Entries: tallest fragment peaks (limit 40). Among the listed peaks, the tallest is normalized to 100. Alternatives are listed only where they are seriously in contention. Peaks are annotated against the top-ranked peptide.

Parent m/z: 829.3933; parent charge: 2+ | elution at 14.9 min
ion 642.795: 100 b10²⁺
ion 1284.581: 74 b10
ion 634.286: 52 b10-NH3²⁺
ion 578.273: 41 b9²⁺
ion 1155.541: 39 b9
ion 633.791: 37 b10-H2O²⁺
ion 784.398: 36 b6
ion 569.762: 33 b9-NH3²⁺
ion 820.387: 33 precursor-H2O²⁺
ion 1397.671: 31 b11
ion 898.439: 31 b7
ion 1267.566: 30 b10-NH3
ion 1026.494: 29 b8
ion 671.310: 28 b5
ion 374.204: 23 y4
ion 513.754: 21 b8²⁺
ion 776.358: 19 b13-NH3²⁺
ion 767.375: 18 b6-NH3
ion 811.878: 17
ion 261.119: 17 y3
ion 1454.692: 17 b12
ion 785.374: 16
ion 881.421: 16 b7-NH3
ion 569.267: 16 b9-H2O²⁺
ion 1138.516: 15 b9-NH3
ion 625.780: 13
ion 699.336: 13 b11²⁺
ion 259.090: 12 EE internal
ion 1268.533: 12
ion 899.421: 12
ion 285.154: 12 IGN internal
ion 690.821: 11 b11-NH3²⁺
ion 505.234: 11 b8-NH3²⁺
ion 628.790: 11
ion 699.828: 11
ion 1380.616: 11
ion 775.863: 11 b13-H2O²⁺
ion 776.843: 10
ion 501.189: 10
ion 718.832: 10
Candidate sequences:
1. QQREELNQEEIGNA (99%)
PTMs: none; Calculated mass: 1656.7703 Da; Matched intensity: 86%; Taxon: Myxococcus xanthus; Measured neutral mass: 1656.772 Da

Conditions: The analysed material came from Myxococcus xanthus DK 1622. Conditions of this sample: strain: DK1622 background; material: cells. Proteins were cut into peptides with trypsin. MS2 spectra: HCD, acquired on Orbitrap Exploris 480.